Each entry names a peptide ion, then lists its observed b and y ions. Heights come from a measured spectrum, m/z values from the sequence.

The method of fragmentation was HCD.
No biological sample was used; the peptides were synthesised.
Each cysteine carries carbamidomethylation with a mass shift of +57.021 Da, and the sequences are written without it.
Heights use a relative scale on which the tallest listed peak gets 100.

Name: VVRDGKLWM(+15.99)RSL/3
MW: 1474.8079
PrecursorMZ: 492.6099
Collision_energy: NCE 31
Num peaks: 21
132.102 39 y(1)
199.144 10 b(2)
219.134 2 y(2)
328.198 22 b(6)++
354.679 22 y(5)++
355.245 7 b(3)
375.235 15 y(3)
384.740 76 b(7)++
411.221 20 y(6)++
470.272 56 b(4)
477.780 17 b(8)++
503.779 24 y(8)++
522.270 46 y(4)
527.294 12 b(5)
561.292 7 y(9)++
639.343 10 y(10)++
655.389 100 b(6)
672.864 5 b(11)++
688.877 17 y(11)++
708.350 78 y(5)
821.434 22 y(6)

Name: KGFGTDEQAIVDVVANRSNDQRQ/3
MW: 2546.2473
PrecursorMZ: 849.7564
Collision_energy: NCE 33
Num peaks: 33
147.076 7 y(1)
186.124 7 b(2)
303.178 6 y(2)
333.192 10 b(3)
390.214 3 b(4)
431.236 100 y(3)
467.717 3 b(9)++
491.261 4 b(5)
544.763 3 y(9)++
594.297 3 y(10)++
606.288 10 b(6)
631.307 3 b(12)++
643.832 48 y(11)++
701.345 6 y(12)++
735.331 4 b(7)
747.338 4 y(6)
750.879 12 y(13)++
807.421 19 y(14)++
842.940 24 y(15)++
863.389 3 b(8)
906.969 13 y(16)++
934.427 6 b(9)
971.490 25 y(17)++
1029.004 13 y(18)++
1047.510 4 b(10)
1059.016 22 b(20)++
1079.528 6 y(19)++
1108.039 18 y(20)++
1146.579 3 b(11)
1181.573 7 y(21)++
1201.096 1 b(22)++
1210.083 22 y(22)++
1261.606 4 b(12)

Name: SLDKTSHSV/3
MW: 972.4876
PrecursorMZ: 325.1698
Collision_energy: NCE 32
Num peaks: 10
118.086 51 y(1)
201.123 65 b(2)
205.118 87 y(2)
329.680 24 y(6)++
342.177 94 y(3)
387.193 34 y(7)++
429.209 52 y(4)
530.257 100 y(5)
658.352 26 y(6)
773.379 22 y(7)

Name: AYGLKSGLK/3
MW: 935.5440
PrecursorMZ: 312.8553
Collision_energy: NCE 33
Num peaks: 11
147.113 84 y(1)
235.108 8 b(2)
260.197 18 y(2)
266.676 4 y(5)++
317.218 23 y(3)
323.218 5 y(6)++
351.729 8 y(7)++
404.250 100 y(4)
532.345 59 y(5)
645.429 7 y(6)
702.451 17 y(7)

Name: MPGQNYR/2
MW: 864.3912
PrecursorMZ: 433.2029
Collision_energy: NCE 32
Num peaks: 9
175.119 6 y(1)
229.101 2 b(2)
286.122 1 b(3)
338.182 3 y(2)
367.683 100 y(6)++
452.225 10 y(3)
580.284 15 y(4)
637.305 90 y(5)
734.358 82 y(6)

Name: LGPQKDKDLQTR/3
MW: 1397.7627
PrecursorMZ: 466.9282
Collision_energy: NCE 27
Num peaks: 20
171.113 11 b(2)
175.119 1 y(1)
276.167 3 y(2)
380.719 4 y(6)++
384.224 3 b(7)++
404.225 14 y(3)
438.233 4 y(7)++
441.738 9 b(8)++
498.280 3 b(9)++
502.280 11 y(8)++
517.309 12 y(4)
566.309 7 y(9)++
614.836 56 y(10)++
632.336 11 y(5)
639.346 2 b(6)
643.347 100 y(11)++
760.431 2 y(6)
875.458 3 y(7)
882.468 1 b(8)
1003.553 2 y(8)

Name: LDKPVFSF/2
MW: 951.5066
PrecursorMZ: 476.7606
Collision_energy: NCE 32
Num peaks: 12
166.086 100 y(1)
229.118 9 b(2)
253.118 63 y(2)
357.213 3 b(3)
400.187 5 y(3)
454.266 3 b(4)
553.334 13 b(5)
596.308 20 y(5)
700.403 17 b(6)
724.403 19 y(6)
787.435 8 b(7)
839.430 25 y(7)

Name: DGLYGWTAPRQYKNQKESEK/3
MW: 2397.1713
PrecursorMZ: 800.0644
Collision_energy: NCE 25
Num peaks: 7
286.140 39 b(3)
767.902 22 y(12)++
803.421 22 y(13)++
853.945 44 y(14)++
946.984 33 y(15)++
975.495 100 y(16)++
1057.027 56 y(17)++

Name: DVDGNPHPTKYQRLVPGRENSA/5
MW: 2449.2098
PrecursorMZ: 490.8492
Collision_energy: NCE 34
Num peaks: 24
177.087 9 y(2)
215.103 23 b(2)
330.130 1 b(3)
365.678 13 y(7)++
506.611 2 y(13)+++
540.294 2 y(14)+++
549.804 2 y(10)++
572.644 22 y(15)+++
606.648 4 b(16)+++
613.834 6 y(11)++
618.331 25 y(16)+++
633.295 4 y(6)
650.682 22 y(17)+++
677.689 3 b(18)+++
688.696 4 y(18)+++
695.365 13 y(12)++
707.703 16 y(19)+++
730.348 22 y(7)
746.045 3 y(20)+++
759.413 6 y(13)++
809.937 9 y(14)++
858.463 100 y(15)++
926.992 4 y(16)++
975.519 2 y(17)++

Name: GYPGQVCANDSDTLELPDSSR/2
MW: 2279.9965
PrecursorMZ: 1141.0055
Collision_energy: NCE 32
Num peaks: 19
175.119 10 y(1)
262.151 4 y(2)
349.183 28 y(3)
503.225 5 b(5)
561.263 100 y(5)
602.293 6 b(6)
674.347 44 y(6)
803.389 21 y(7)
916.473 12 y(8)
1017.521 21 y(9)
1030.963 64 y(19)++
1132.548 11 y(10)
1219.580 26 y(11)
1334.607 18 y(12)
1448.650 26 y(13)
1519.687 28 y(14)
1679.718 47 y(15)
1778.786 20 y(16)
1963.866 6 y(18)